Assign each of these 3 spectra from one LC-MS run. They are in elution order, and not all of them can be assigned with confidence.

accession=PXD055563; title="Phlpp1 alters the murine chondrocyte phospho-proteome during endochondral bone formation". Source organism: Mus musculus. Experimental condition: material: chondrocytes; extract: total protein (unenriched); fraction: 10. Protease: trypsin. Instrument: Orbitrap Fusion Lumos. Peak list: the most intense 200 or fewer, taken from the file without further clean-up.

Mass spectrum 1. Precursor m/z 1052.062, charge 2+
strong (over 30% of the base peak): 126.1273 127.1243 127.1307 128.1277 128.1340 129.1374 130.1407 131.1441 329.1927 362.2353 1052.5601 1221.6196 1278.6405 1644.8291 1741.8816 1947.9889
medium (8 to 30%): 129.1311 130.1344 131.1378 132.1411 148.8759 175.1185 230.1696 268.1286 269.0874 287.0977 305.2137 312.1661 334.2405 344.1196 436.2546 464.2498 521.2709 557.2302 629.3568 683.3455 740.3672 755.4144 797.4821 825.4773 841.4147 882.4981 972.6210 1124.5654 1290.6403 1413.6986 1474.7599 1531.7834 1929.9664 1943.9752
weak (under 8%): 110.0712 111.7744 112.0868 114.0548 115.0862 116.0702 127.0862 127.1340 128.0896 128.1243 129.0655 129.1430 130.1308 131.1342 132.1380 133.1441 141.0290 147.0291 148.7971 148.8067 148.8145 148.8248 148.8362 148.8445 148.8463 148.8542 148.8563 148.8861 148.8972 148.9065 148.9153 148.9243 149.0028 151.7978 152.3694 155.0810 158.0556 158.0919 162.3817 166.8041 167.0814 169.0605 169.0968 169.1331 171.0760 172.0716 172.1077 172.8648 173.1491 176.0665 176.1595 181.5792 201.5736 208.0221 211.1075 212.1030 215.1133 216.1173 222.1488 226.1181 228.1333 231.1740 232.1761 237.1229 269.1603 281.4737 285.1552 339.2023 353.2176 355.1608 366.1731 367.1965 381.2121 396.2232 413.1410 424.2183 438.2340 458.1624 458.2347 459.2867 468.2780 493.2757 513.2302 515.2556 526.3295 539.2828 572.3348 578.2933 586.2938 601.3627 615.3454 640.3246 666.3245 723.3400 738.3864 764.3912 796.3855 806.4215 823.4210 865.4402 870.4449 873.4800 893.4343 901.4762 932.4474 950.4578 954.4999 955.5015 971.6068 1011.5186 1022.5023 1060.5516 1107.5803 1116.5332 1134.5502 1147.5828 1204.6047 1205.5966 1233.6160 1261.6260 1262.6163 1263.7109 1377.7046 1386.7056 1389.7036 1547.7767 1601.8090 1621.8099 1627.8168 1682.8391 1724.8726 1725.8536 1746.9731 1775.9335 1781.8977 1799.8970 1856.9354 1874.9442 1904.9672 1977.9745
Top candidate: [+304.2071]-GPP[+15.9949]GPVGPP[+15.9949]GLTGPAGEPGR [leaning, 75%]
Neutral mass: 2102.109 Da
Fragment assignments: 112.0868 is imm. R-NH3, 126.1273 is reporter, 127.0862 is internal GP-CO, 127.1243 is reporter, 127.1307 is reporter, 127.1340 is reporter, 128.1243 is reporter, 128.1277 is reporter, 128.1340 is reporter, 129.0655 is internal AG, 129.1311 is reporter, 129.1374 is reporter, 129.1430 is reporter, 130.1308 is reporter, 130.1344 is reporter, 130.1407 is reporter, 131.1342 is reporter, 131.1378 is reporter, 131.1441 is reporter, 132.1380 is reporter, 132.1411 is reporter, 133.1441 is reporter, 155.0810 is internal GP, 158.0919 is y1-NH3, 169.0968 is internal PA, 171.0760 is internal P[+15.9949]G, 175.1185 is y1, 211.1075 is internal PP[+15.9949], 215.1133 is y2-NH3, 216.1173 is y2-NH3 M+1, 226.1181 is internal GPA, 268.1286 is internal PP[+15.9949]G, 305.2137 is cleaved tag, 312.1661 is y3-NH3, 329.1927 is y3, 334.2405 is a1, 355.1608 is internal PAGE, 362.2353 is b1, 367.1965 is internal P[+15.9949]GPV, 381.2121 is internal PP[+15.9949]GL, 424.2183 is internal P[+15.9949]GPVG, 458.2347 is y4, 459.2867 is b2, 464.2498 is internal PP[+15.9949]GPV, 515.2556 is y5, 521.2709 is internal PP[+15.9949]GPVG, 539.2828 is internal PP[+15.9949]GLTG, 572.3348 is b3, 586.2938 is y6, 601.3627 is a4, 629.3568 is b4, 666.3245 is y7-NH3, 683.3455 is y7, 723.3400 is y8-NH3, 740.3672 is y8, 797.4821 is a6, 825.4773 is b6, 841.4147 is y9, 882.4981 is b7, 954.4999 is y10, 1011.5186 is y11, 1124.5654 is y12, 1221.6196 is y13, 1278.6405 is y14, 1377.7046 is y15, 1474.7599 is y16, 1531.7834 is y17, 1627.8168 is y18-NH3, 1644.8291 is y18, 1741.8816 is y19

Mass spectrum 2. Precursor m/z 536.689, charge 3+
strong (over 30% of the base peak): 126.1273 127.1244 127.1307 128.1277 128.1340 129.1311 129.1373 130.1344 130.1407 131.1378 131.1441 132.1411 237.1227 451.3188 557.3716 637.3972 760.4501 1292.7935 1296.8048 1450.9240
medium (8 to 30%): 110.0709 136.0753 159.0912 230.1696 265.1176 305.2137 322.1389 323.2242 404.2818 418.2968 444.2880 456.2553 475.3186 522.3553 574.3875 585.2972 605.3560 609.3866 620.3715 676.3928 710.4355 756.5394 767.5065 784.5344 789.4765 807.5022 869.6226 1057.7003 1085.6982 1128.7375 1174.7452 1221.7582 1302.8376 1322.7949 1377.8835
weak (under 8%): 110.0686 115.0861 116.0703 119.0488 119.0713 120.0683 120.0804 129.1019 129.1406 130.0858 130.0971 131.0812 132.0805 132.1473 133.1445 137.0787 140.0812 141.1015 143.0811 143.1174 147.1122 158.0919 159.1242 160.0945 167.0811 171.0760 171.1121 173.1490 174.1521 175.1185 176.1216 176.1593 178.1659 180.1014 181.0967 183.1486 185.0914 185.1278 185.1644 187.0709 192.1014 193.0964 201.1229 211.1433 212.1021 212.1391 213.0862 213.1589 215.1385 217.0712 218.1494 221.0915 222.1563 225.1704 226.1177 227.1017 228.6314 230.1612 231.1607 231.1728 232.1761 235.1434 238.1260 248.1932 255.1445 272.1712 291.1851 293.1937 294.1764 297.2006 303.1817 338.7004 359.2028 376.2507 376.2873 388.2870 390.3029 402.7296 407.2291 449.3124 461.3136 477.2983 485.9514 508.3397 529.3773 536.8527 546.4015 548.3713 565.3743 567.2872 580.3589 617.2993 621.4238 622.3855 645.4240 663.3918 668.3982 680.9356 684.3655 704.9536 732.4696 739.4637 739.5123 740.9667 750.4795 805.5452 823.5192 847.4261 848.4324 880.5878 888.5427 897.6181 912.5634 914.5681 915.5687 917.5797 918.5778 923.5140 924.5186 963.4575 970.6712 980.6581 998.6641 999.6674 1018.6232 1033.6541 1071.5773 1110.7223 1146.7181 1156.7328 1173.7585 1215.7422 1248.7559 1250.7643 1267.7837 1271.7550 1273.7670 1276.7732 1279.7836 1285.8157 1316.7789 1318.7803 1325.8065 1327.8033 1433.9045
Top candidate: [+304.2071]-RIPIITSAK[+304.2071] via the M+1 peak [confident, 99%]
Modified residues: a TMTpro tag on the N-terminus and a TMTpro tag on K9
Calculated mass: 1606.0427 Da
Backbone bonds with an ion: 7 of 8
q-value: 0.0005
Neutral mass: 1607.045 Da (M+1 peak)
Residues whose order the peaks leave open: P3-I4
Fragment assignments: 126.1273 is reporter, 127.1244 is reporter, 127.1307 is reporter, 128.1277 is reporter, 128.1340 is reporter, 129.1311 is reporter, 129.1373 is reporter, 129.1406 is reporter, 130.1344 is reporter, 130.1407 is reporter, 131.1378 is reporter, 131.1441 is reporter, 132.1411 is reporter, 132.1473 is reporter, 133.1445 is reporter, 231.1607 is b1 2+, 305.2137 is cleaved tag, 449.3124 is b5 2+, 451.3188 is y1, 461.3136 is b1, 522.3553 is y2, 546.4015 is a2, 557.3716 is b2-NH3, 609.3866 is y3, 710.4355 is y4, 756.5394 is a4, 767.5065 is b4-NH3, 784.5344 is b4, 823.5192 is y5, 869.6226 is a5, 880.5878 is b5-NH3, 897.6181 is b5, 970.6712 is a6, 980.6581 is b6-H2O, 998.6641 is b6, 999.6674 is b6 M+1, 1033.6541 is y7, 1057.7003 is a7, 1085.6982 is b7, 1128.7375 is y8-H2O, 1156.7328 is b8

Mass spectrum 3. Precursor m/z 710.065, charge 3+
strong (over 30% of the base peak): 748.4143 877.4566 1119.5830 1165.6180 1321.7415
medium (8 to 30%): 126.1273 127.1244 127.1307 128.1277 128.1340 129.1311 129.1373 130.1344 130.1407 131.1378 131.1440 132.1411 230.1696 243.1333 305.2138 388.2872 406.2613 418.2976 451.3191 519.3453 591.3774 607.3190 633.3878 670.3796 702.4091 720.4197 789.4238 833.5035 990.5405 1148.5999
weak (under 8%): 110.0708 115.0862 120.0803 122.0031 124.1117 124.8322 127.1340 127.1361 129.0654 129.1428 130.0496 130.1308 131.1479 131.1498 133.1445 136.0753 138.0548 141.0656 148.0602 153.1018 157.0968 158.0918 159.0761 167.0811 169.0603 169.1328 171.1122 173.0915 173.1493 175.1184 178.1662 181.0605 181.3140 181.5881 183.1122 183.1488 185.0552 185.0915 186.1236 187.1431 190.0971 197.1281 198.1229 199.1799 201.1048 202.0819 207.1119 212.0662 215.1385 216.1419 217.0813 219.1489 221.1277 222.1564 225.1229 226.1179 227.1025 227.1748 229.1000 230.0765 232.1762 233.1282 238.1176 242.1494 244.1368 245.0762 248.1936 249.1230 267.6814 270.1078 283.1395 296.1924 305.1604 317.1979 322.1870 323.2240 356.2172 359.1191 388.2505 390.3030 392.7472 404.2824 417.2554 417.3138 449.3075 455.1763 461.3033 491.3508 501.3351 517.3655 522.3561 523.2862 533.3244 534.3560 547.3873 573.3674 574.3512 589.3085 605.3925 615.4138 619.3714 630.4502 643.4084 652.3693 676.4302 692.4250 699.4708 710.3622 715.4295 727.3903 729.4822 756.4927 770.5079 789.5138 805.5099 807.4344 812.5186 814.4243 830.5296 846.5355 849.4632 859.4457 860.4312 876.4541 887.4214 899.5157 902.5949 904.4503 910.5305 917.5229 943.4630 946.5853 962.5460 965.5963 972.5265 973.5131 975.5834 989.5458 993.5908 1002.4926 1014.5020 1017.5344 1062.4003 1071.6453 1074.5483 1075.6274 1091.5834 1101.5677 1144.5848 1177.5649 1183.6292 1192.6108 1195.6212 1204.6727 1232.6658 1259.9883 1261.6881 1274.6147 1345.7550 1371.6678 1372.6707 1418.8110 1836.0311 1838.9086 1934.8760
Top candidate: [+304.2071]-LPGALPPYAESPPC[+57.0215]VVR via the M+1 peak [fairly confident, 85%]
Modified residues: a TMTpro tag on the N-terminus and carbamidomethylation on C14
Calculated mass: 2126.1519 Da
Backbone bonds with an ion: 10 of 16
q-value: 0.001
Neutral mass: 2127.173 Da (M+1 peak)
Residues whose order the peaks leave open: P2-A4, P12-V16
Fragment assignments: 126.1273 is reporter, 127.1244 is reporter, 127.1307 is reporter, 127.1340 is reporter, 127.1361 is reporter, 128.1277 is reporter, 128.1340 is reporter, 129.1311 is reporter, 129.1373 is reporter, 129.1428 is reporter, 130.1308 is reporter, 130.1344 is reporter, 130.1407 is reporter, 131.1378 is reporter, 131.1440 is reporter, 131.1479 is reporter, 131.1498 is reporter, 132.1411 is reporter, 133.1445 is reporter, 136.0753 is imm. Y, 158.0918 is y1-NH3, 175.1184 is y1, 305.2138 is cleaved tag, 390.3030 is a1, 418.2976 is b1, 615.4138 is a4, 643.4084 is b4, 727.3903 is y6, 756.4927 is b5, 814.4243 is y7, 943.4630 is y8, 1014.5020 is y9, 1177.5649 is y10, 1274.6147 is y11, 1371.6678 is y12, 1372.6707 is y12 M+1